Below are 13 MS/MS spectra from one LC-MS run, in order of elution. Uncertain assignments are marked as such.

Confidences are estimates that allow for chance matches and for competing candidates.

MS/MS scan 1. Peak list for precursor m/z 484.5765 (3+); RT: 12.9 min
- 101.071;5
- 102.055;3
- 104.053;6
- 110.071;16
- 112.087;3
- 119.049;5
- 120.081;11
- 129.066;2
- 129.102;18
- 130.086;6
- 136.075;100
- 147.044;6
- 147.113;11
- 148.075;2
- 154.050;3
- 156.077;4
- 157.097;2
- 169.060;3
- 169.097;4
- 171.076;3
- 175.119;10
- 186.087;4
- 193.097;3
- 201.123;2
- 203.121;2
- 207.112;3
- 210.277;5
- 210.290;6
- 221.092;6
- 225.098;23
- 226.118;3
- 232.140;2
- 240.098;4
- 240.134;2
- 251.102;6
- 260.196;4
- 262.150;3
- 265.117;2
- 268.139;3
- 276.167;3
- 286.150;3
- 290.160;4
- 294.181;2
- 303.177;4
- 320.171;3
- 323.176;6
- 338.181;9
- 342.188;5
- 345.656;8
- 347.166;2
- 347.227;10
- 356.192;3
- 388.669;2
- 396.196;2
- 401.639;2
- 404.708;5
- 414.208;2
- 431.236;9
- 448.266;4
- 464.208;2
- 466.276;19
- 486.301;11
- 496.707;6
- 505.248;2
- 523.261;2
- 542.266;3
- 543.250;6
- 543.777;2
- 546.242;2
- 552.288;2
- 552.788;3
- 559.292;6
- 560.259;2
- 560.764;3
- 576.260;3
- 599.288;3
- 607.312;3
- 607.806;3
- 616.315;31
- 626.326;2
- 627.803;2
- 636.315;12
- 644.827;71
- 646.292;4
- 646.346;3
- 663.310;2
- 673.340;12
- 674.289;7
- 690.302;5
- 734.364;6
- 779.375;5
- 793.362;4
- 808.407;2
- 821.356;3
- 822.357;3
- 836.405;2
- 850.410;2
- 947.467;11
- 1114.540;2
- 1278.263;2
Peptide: no peptide assigned

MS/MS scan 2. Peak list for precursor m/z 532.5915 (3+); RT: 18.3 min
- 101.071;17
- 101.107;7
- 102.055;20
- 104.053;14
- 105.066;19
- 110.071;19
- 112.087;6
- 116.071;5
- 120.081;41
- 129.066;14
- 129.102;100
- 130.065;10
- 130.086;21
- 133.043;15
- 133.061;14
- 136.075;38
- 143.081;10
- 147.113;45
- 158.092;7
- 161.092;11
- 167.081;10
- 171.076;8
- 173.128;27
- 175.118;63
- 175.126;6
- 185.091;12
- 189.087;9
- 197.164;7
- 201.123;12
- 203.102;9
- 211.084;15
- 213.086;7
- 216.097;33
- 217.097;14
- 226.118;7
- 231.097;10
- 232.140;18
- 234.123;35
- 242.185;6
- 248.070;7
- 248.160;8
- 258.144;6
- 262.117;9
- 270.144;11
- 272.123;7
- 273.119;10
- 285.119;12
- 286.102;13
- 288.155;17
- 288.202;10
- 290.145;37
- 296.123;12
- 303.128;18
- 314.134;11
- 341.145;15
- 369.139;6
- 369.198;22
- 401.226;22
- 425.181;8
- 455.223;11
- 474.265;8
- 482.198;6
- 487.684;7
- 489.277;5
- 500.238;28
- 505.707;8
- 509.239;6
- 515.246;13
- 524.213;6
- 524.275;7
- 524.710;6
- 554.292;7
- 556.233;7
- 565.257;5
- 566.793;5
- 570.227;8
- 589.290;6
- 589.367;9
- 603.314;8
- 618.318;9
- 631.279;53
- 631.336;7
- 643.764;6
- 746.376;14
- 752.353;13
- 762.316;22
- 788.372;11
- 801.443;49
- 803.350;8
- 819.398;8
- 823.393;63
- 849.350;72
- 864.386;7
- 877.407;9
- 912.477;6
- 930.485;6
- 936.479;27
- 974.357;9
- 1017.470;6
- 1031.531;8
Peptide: no peptide assigned

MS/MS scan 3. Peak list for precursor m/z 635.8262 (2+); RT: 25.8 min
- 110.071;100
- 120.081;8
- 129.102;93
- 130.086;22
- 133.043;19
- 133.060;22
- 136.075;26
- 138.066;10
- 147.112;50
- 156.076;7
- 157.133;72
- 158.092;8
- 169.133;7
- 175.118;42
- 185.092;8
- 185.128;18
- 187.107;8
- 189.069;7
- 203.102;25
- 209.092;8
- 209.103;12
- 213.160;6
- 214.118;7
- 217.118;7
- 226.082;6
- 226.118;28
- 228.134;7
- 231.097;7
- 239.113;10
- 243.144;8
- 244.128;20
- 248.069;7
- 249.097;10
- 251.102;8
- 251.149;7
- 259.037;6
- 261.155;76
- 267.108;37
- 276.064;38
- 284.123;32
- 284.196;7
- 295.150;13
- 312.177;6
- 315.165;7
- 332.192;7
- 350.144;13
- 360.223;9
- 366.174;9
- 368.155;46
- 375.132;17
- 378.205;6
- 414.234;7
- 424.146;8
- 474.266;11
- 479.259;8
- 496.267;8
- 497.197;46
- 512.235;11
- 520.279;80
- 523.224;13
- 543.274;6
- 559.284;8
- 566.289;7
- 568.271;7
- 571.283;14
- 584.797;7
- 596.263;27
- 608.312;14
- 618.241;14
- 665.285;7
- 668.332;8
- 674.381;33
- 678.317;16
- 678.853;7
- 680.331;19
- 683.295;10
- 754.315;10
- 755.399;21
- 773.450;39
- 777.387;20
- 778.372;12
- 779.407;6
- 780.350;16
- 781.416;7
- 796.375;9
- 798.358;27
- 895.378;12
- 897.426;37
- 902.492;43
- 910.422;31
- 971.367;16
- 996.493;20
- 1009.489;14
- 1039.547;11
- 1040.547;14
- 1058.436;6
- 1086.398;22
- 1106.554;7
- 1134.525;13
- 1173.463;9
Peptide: C[Carbamidomethyl]FLDFLNVNK isolated at M+1, 90%
Elemental formula: C58H88N14O16S
Explained intensity: 21%
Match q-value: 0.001
Assigned peaks: 147.112 = y1+; 261.155 = y2+; 360.223 = y3+; 474.266 = y4+; 683.295 = b5+; 796.375 = b6+; 910.422 = b7+; 1009.489 = b8+; 129.102 = y1-H2O+; 130.086 = y1-NH3+; 243.144 = y2-H2O+; 244.128 = y2-NH3+; 665.285 = b5-H2O+; 778.372 = b6-H2O+; 133.043 = a1+; 120.081 = immonium F

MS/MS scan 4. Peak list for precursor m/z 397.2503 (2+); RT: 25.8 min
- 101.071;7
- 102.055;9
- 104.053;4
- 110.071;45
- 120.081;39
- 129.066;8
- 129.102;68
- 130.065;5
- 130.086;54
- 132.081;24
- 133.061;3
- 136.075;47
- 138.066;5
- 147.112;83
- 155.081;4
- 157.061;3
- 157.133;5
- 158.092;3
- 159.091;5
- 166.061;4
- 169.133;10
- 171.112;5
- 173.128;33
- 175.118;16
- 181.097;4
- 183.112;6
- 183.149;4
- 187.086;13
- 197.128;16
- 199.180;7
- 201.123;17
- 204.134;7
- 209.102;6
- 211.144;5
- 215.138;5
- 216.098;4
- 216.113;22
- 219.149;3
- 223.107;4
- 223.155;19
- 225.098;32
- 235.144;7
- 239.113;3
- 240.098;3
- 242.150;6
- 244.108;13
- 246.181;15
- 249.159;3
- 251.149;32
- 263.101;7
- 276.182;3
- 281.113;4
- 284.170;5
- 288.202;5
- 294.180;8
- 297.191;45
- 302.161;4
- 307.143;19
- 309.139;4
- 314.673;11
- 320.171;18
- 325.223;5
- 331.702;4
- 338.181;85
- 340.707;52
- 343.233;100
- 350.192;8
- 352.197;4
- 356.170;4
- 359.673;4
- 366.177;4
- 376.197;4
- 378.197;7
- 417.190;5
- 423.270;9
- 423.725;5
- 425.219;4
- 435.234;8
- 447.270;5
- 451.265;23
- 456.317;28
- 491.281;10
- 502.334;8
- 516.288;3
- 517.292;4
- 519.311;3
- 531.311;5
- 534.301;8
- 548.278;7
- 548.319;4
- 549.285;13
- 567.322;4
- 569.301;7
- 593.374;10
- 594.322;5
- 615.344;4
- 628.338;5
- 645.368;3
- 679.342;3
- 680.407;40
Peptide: ISHIPVK, 99%
Elemental formula: C37H64N10O9
Explained intensity: 63%
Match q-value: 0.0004
Assigned peaks: 147.112 = y1+; 246.181 = y2+; 343.233 = y3+; 456.317 = y4+; 593.374 = y5+; 297.191 = y5++; 680.407 = y6+; 340.707 = y6++; 201.123 = b2+; 338.181 = b3+; 451.265 = b4+; 548.319 = b5+; 129.102 = y1-H2O+; 130.086 = y1-NH3+; 325.223 = y3-H2O+; 331.702 = y6-H2O++; 183.112 = b2-H2O+; 320.171 = b3-H2O+; 173.128 = a2+; 423.270 = a4+; 169.133 = int PV-CO; 183.149 = int IP-CO; 197.128 = int PV; 211.144 = int IP; 223.155 = int HI-CO; 225.098 = int SH; 251.149 = int HI; 435.234 = int SHIP; 447.270 = int HIPV; 110.071 = immonium H

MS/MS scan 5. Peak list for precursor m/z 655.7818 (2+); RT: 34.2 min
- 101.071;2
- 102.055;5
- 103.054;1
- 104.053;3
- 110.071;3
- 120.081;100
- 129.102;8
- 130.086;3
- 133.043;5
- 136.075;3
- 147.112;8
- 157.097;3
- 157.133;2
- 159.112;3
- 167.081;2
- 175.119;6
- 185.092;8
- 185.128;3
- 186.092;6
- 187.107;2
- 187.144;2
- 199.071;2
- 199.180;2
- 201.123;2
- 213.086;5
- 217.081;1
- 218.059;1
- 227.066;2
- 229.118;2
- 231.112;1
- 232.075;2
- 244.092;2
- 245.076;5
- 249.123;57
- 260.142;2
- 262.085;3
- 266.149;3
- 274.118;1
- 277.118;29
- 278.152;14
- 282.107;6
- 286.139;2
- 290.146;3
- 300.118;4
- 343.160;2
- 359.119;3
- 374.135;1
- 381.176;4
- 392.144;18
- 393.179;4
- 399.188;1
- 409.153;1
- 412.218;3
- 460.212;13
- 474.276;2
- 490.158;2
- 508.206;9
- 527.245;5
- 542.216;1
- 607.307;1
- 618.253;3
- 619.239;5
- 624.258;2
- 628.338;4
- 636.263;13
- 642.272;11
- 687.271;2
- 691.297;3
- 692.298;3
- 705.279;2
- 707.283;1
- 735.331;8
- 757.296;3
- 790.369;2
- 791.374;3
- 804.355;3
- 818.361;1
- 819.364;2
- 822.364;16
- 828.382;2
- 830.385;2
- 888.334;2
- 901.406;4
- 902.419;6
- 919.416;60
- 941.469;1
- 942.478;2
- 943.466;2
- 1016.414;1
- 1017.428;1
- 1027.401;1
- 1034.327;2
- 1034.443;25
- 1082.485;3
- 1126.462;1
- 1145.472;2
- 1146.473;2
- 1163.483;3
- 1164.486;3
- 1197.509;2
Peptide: no peptide assigned

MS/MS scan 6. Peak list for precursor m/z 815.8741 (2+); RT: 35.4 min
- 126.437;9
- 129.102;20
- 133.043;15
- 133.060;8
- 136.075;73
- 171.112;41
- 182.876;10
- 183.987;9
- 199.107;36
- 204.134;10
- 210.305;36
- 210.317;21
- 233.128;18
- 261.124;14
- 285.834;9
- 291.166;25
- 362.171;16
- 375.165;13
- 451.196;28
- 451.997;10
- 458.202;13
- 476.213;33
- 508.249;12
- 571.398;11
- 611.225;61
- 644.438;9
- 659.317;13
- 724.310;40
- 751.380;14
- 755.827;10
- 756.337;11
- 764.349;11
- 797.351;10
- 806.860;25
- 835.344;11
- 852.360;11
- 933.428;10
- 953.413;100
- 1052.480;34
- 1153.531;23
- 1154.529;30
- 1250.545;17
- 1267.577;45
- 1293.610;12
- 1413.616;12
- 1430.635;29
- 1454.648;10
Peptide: TPYNTVTQIC[Carbamidomethyl]C[Carbamidomethyl]SGK isolated at M+2, 99%
Elemental formula: C67H109N19O24S2
Explained intensity: 76%
Assigned peaks: 204.134 = y2+; 291.166 = y3+; 451.196 = y4+; 611.225 = y5+; 724.310 = y6+; 852.360 = y7+; 953.413 = y8+; 1052.480 = y9+; 1153.531 = y10+; 1267.577 = y11+; 1430.635 = y12+; 764.349 = y13++; 199.107 = b2+; 362.171 = b3+; 476.213 = b4+; 129.102 = y1-H2O+; 835.344 = y7-NH3+; 1250.545 = y11-NH3+; 1413.616 = y12-NH3+; 755.827 = y13-NH3++; 458.202 = b4-H2O+; 171.112 = a2+; 233.128 = int PY-CO; 261.124 = int PY; 375.165 = int PYN; 133.043 = immonium C(cam); 136.075 = immonium Y; 1154.529 = y10+ M+1

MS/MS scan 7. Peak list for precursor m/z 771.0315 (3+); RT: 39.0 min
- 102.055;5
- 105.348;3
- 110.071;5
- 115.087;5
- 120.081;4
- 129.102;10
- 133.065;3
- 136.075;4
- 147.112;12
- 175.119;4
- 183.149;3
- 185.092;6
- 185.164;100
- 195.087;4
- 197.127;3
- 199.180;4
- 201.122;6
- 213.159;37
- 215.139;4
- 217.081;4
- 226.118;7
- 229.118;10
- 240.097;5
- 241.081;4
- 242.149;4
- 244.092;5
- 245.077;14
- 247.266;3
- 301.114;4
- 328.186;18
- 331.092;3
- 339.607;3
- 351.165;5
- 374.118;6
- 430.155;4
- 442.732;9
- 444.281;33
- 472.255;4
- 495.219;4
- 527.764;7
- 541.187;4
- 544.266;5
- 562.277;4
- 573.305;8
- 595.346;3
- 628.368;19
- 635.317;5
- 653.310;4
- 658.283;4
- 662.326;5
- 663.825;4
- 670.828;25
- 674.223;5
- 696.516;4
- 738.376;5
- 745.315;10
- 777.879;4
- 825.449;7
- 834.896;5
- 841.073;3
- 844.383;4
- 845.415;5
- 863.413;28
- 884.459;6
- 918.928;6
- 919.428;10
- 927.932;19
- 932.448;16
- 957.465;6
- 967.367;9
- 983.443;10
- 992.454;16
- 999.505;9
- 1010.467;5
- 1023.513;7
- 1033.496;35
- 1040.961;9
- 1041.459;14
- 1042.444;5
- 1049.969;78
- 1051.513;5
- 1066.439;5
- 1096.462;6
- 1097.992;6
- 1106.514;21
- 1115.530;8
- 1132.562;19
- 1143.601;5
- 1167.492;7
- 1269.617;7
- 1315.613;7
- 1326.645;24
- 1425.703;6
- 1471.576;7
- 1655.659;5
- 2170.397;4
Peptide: no peptide assigned

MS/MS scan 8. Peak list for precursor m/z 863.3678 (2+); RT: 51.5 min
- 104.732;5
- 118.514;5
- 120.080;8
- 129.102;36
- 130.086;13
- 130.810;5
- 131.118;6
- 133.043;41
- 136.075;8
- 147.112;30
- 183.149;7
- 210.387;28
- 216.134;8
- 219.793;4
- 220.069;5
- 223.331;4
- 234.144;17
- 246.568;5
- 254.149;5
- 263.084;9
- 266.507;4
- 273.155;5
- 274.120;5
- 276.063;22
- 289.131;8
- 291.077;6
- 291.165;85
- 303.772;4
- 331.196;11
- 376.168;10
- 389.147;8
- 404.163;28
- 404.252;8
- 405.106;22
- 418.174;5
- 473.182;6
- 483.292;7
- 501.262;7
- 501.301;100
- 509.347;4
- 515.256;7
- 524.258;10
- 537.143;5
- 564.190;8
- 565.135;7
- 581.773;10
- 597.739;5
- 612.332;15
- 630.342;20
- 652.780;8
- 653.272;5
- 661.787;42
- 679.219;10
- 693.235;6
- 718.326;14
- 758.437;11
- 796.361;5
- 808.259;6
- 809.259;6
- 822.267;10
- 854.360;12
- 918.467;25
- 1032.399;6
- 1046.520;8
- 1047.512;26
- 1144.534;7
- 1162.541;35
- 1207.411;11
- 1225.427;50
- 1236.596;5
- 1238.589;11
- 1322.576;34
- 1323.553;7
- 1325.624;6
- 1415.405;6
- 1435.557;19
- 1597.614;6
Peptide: C[Pyro-carbamidomethyl]FIC[Carbamidomethyl]DEC[Carbamidomethyl]KEPIGSK, 75%
Assigned peaks: 147.112 = y1+; 234.144 = y2+; 291.165 = y3+; 404.252 = y4+; 501.301 = y5+; 630.342 = y6+; 758.437 = y7+; 918.467 = y8+; 1047.512 = y9+; 524.258 = y9++; 1162.541 = y10+; 581.773 = y10++; 1322.576 = y11+; 661.787 = y11++; 718.326 = y12++; 291.077 = b2+; 404.163 = b3+; 564.190 = b4+; 679.219 = b5+; 808.259 = b6+; 1225.427 = b9+; 1435.557 = b11+; 129.102 = y1-H2O+; 130.086 = y1-NH3+; 216.134 = y2-H2O+; 273.155 = y3-H2O+; 483.292 = y5-H2O+; 612.332 = y6-H2O+; 515.256 = y9-H2O++; 1144.534 = y10-H2O+; 652.780 = y11-H2O++; 653.272 = y11-NH3++; 1207.411 = b9-H2O+; 263.084 = a2+; 376.168 = a3+; 854.360 = precursor-H2O++; 274.120 = int IC[Carbamidomethyl]; 276.063 = int C[Carbamidomethyl]D; 289.131 = int C[Carbamidomethyl]K; 389.147 = int IC[Carbamidomethyl]D; 405.106 = int C[Carbamidomethyl]DE; 418.174 = int EC[Carbamidomethyl]K; 565.135 = int C[Carbamidomethyl]DEC[Carbamidomethyl]; 120.080 = immonium F; 133.043 = immonium C(cam); 809.259 = b6+ M+1

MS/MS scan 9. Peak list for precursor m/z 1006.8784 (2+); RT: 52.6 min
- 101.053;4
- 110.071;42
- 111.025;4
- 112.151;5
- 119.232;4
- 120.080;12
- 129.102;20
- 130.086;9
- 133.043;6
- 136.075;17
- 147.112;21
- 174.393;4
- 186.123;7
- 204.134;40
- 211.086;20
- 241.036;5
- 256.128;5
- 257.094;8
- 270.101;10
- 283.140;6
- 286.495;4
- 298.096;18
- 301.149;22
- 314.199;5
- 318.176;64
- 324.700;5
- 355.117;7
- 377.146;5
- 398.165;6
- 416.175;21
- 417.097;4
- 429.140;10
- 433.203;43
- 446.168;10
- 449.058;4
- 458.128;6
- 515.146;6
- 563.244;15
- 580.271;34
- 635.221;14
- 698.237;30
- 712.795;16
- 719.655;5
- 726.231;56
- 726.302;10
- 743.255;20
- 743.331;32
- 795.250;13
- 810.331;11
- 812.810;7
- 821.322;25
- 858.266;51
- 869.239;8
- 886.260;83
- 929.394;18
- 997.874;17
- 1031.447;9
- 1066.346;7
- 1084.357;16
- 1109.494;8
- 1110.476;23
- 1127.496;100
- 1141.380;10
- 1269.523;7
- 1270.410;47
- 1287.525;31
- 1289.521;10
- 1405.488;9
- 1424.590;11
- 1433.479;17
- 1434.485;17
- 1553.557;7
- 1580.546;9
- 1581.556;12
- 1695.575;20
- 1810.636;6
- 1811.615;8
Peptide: C[Pyro-carbamidomethyl]LDGC[Carbamidomethyl]HC[Carbamidomethyl]PTGEYFDNGK, 75%
Assigned peaks: 147.112 = y1+; 204.134 = y2+; 318.176 = y3+; 433.203 = y4+; 580.271 = y5+; 743.331 = y6+; 929.394 = y8+; 1127.496 = y10+; 1287.525 = y11+; 1424.590 = y12+; 712.795 = y12++; 821.322 = y14++; 257.094 = b2+; 429.140 = b4+; 726.231 = b6+; 886.260 = b7+; 1084.357 = b9+; 1141.380 = b10+; 1270.410 = b11+; 1433.479 = b12+; 1580.546 = b13+; 1695.575 = b14+; 129.102 = y1-H2O+; 130.086 = y1-NH3+; 186.123 = y2-H2O+; 301.149 = y3-NH3+; 416.175 = y4-NH3+; 563.244 = y5-NH3+; 726.302 = y6-NH3+; 1109.494 = y10-H2O+; 1110.476 = y10-NH3+; 1269.523 = y11-H2O+; 812.810 = y14-NH3++; 1066.346 = b9-H2O+; 698.237 = a6+; 858.266 = a7+; 1405.488 = a12+; 997.874 = precursor-H2O++; 256.128 = int PTG; 270.101 = int C[Carbamidomethyl]H-CO; 298.096 = int C[Carbamidomethyl]H; 355.117 = int GC[Carbamidomethyl]H; 377.146 = int FDN; 446.168 = int LDGC[Carbamidomethyl]; 458.128 = int C[Carbamidomethyl]HC[Carbamidomethyl]; 515.146 = int GC[Carbamidomethyl]HC[Carbamidomethyl]; 110.071 = immonium H; 120.080 = immonium F; 133.043 = immonium C(cam); 136.075 = immonium Y; 1434.485 = b12+ M+1; 1581.556 = b13+ M+1

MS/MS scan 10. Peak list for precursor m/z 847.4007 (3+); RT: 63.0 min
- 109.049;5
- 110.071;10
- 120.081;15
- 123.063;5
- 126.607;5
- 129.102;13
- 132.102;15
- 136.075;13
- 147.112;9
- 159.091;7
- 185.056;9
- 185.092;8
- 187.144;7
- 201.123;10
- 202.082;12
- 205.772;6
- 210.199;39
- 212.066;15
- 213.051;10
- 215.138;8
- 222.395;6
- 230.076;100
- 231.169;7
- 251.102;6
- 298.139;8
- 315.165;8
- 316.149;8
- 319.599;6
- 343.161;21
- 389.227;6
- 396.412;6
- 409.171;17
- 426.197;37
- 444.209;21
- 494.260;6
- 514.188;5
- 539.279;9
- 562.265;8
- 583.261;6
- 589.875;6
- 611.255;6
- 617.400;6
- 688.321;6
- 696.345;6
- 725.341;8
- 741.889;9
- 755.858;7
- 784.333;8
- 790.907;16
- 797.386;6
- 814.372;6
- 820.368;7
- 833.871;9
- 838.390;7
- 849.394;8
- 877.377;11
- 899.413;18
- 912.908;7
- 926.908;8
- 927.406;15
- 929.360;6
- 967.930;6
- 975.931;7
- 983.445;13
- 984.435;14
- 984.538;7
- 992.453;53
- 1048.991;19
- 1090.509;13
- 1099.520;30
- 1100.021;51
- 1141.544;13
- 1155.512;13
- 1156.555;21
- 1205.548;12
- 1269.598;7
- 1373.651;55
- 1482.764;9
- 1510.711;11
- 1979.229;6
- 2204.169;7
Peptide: DNLTLWTADHPSEEADRGETAVL, 90%
Elemental formula: C108H166N30O41
Explained intensity: 54%
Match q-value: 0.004
Assigned peaks: 132.102 = y1+; 231.169 = y2+; 1373.651 = y13+; 1510.711 = y14+; 755.858 = y14++; 899.413 = y17++; 992.453 = y18++; 1048.991 = y19++; 1099.520 = y20++; 230.076 = b2+; 343.161 = b3+; 444.209 = b4+; 1155.512 = b21++; 983.445 = y18-H2O++; 1090.509 = y20-H2O++; 212.066 = b2-H2O+; 213.051 = b2-NH3+; 426.197 = b4-H2O+; 539.279 = b5-H2O+; 967.930 = b17-NH3++; 202.082 = a2+; 315.165 = a3+; 185.092 = int PS; 187.144 = int LT-CO; 215.138 = int LT; 110.071 = immonium H; 159.091 = immonium W; 1100.021 = y20++ M+1

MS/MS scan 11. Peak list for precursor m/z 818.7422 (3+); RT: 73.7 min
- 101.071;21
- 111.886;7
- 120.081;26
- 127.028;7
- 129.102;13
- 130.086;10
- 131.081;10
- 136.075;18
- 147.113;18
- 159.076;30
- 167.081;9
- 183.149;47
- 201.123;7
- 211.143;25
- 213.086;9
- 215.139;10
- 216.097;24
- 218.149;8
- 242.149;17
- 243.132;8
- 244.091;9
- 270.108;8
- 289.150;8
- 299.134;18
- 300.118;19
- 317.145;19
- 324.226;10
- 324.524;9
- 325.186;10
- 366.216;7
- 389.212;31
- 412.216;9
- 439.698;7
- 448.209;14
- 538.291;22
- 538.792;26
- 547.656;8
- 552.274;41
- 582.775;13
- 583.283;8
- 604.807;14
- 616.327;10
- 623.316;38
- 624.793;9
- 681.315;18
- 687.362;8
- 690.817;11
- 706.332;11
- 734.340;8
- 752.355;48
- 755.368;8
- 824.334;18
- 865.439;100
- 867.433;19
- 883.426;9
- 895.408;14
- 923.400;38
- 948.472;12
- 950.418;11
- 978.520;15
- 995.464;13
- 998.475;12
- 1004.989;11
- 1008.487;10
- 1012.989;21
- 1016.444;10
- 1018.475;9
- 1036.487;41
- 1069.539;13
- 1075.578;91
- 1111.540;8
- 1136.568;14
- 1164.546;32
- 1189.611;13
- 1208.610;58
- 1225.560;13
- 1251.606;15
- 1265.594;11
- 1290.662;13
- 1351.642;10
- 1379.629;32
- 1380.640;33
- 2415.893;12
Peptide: TGGTLEDQVIQTNPILEAYGNAK plus a sodium ion in place of a proton (+21.982 Da), site not determined, 90%
Assigned peaks: 147.113 = y1+; 218.149 = y2+; 389.212 = y4+; 552.274 = y5+; 623.316 = y6+; 752.355 = y7+; 865.439 = y8+; 978.520 = y9+; 1075.578 = y10+; 538.291 = y10++; 1189.611 = y11+; 1290.662 = y12+; 948.472 = y17++; 1012.989 = y18++; 1069.539 = y19++; 159.076 = b2+; 216.097 = b3+; 317.145 = b4+; 824.334 = b8+; 923.400 = b9+; 1036.487 = b10+; 1164.546 = b11+; 1265.594 = b12+; 1379.629 = b13+; 129.102 = y1-H2O+; 130.086 = y1-NH3+; 201.123 = y2-NH3+; 734.340 = y7-H2O+; 1111.540 = y20-NH3++; 299.134 = b4-H2O+; 412.216 = b5-H2O+; 1018.475 = b10-H2O+; 131.081 = a2+; 289.150 = a4+; 895.408 = a9+; 1008.487 = a10+; 1351.642 = a13+; 183.149 = int PI-CO; 211.143 = int PI; 215.139 = int TL; 242.149 = int IQ; 243.132 = int LE; 324.226 = int PIL; 325.186 = int NPI; 101.071 = immonium Q; 136.075 = immonium Y; 538.792 = y10++ M+1; 1380.640 = b13+ M+1

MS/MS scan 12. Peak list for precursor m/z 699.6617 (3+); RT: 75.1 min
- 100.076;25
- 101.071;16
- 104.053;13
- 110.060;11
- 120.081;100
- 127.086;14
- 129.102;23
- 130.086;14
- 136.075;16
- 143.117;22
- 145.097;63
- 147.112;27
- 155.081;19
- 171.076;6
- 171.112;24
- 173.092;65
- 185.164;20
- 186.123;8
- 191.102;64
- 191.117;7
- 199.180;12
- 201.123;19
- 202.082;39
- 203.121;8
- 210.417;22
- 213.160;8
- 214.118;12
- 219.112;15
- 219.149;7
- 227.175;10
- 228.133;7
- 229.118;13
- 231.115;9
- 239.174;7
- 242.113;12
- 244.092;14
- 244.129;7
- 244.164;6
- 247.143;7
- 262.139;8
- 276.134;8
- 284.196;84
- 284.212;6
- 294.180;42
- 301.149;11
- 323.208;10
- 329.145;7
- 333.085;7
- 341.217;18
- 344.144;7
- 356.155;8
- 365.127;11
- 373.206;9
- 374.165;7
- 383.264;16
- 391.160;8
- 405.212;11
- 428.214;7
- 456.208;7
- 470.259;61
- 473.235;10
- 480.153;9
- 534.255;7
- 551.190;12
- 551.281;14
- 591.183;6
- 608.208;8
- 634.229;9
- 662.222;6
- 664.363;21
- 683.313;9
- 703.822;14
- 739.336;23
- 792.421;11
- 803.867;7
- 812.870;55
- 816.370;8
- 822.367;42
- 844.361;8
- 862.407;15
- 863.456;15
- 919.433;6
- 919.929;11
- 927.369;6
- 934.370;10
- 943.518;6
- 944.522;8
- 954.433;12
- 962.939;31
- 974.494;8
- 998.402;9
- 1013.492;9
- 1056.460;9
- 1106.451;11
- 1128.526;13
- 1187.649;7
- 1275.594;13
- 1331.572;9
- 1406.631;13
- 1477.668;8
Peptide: ATSNVFAMFDQAQIQEFK plus a sodium ion in place of a proton (+21.982 Da), site not determined, 90%
Assigned peaks: 147.112 = y1+; 294.180 = y2+; 551.281 = y4+; 664.363 = y5+; 792.421 = y6+; 863.456 = y7+; 1128.526 = y9+; 1275.594 = y10+; 1406.631 = y11+; 703.822 = y11++; 1477.668 = y12+; 739.336 = y12++; 812.870 = y13++; 862.407 = y14++; 919.433 = y15++; 962.939 = y16++; 173.092 = b2+; 374.165 = b4+; 473.235 = b5+; 822.367 = b8+; 1106.451 = b10+; 129.102 = y1-H2O+; 130.086 = y1-NH3+; 405.212 = y3-H2O+; 534.255 = y4-NH3+; 974.494 = y8-NH3+; 803.867 = y13-H2O++; 954.433 = y16-NH3++; 155.081 = b2-H2O+; 242.113 = b3-H2O+; 356.155 = b4-H2O+; 456.208 = b5-NH3+; 145.097 = a2+; 186.123 = int NV-CO; 191.117 = int FA-CO; 202.082 = int SN; 214.118 = int NV; 219.112 = int FA; 219.149 = int VF-CO; 247.143 = int VF; 301.149 = int SNV; 101.071 = immonium Q; 104.053 = immonium M; 120.081 = immonium F; 919.929 = y15++ M+1

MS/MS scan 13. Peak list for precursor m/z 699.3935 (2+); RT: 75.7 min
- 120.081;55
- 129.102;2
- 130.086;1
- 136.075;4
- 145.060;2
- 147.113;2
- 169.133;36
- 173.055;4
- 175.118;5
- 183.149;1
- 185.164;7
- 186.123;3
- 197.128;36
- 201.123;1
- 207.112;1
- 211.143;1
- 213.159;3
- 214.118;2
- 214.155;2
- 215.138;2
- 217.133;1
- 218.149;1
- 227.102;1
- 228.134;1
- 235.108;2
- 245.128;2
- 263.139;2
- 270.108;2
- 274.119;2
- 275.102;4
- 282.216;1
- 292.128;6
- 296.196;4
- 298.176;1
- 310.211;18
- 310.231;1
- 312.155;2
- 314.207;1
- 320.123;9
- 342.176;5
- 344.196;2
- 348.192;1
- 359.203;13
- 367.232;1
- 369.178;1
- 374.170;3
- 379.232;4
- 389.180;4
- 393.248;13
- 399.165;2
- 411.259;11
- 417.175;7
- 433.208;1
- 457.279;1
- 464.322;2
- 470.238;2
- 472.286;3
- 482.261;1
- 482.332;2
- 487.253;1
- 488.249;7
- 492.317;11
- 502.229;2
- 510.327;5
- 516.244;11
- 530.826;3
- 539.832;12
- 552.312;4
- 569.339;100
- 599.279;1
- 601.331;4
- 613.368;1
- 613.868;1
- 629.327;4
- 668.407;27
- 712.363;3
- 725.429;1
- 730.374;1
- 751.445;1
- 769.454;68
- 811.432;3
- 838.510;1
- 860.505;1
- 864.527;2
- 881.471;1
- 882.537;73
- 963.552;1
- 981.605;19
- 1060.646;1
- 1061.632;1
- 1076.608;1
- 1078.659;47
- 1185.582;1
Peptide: N[Deamidated]GFPVLTVPLPSR, 98%
Elemental formula: C65H104N16O18
Explained intensity: 88%
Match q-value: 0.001
Assigned peaks: 175.118 = y1+; 359.203 = y3+; 472.286 = y4+; 569.339 = y5+; 668.407 = y6+; 769.454 = y7+; 882.537 = y8+; 981.605 = y9+; 1078.659 = y10+; 539.832 = y10++; 613.368 = y11++; 173.055 = b2+; 320.123 = b3+; 417.175 = b4+; 516.244 = b5+; 629.327 = b6+; 730.374 = b7+; 342.176 = y3-NH3+; 552.312 = y5-NH3+; 751.445 = y7-H2O+; 864.527 = y8-H2O+; 1060.646 = y10-H2O+; 1061.632 = y10-NH3+; 530.826 = y10-H2O++; 399.165 = b4-H2O+; 712.363 = b7-H2O+; 811.432 = b8-H2O+; 145.060 = a2+; 292.128 = a3+; 389.180 = a4+; 488.249 = a5+; 601.331 = a6+; 169.133 = int PV-CO; 183.149 = int PL-CO; 185.164 = int VL-CO; 197.128 = int PV; 201.123 = int TV; 211.143 = int PL; 213.159 = int VL; 215.138 = int LT; 217.133 = int FP-CO; 245.128 = int FP; 296.196 = int VLT-H2O; 298.176 = int TVP; 310.211 = int PVL; 314.207 = int VLT; 344.196 = int FPV; 411.259 = int PVLT; 457.279 = int FPVL; 510.327 = int PVLTV; 120.081 = immonium F; 613.868 = y11++ M+1

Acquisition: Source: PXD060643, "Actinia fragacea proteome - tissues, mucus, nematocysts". Sample species: Actinia fragacea. Experimental condition: material: nematocysts; extract: SDT buffer protein extract, trypsin digest. Protease: trypsin. Recorded on Q Exactive HF.